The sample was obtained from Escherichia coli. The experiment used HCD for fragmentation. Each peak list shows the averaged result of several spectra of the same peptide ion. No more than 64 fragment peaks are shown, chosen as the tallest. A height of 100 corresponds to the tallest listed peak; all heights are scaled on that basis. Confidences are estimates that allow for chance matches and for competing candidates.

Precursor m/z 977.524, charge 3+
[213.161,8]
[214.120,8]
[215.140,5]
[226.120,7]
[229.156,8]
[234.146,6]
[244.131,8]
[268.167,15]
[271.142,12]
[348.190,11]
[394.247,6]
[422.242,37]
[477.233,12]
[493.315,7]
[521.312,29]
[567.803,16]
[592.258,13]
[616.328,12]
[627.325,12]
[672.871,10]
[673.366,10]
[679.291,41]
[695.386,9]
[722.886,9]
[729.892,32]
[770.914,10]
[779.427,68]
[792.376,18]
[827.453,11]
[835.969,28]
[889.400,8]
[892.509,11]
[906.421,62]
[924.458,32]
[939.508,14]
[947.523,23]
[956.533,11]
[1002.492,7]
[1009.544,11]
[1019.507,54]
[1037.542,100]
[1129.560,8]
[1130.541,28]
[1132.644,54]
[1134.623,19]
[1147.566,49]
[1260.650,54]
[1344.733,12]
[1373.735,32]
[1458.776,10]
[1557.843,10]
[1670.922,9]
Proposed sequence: LNDQRPAELPPLNVLIQINISDENSK 0.99
Elemental formula: C127H212N36O43
Explained intensity: 84%
Protein match: Pyridoxal phosphate homeostasis protein (yggS, P67080)
Protein positions: 112-137
Labelled peaks: 213.161 int VL | 214.120 int NV | 234.146 y2 | 348.190 y3 | 422.242 int PPLN | 477.233 y4 | 521.312 int PPLNV | 567.803 b10^2 | 592.258 y5 | 616.328 b11^2 | 627.325 b5 | 672.871 b12^2 | 673.366 b12^2 M+1 | 679.291 y6 | 729.892 b13^2 | 770.914 b14-17^2 | 779.427 b14^2 | 792.376 y7 | 827.453 b15-17^2 | 835.969 b15^2 | 889.400 y8-17 | 892.509 b16^2 | 906.421 y8 | 924.458 b8 | 947.523 y17^2 | 956.533 b17^2 | 1009.544 a9 | 1019.507 y9 | 1037.542 b9 | 1129.560 y10-18 | 1130.541 y10-17 | 1147.566 y10 | 1260.650 y11 | 1344.733 b12 | 1373.735 y12 | 1458.776 b13 | 1557.843 b14 | 1670.922 b15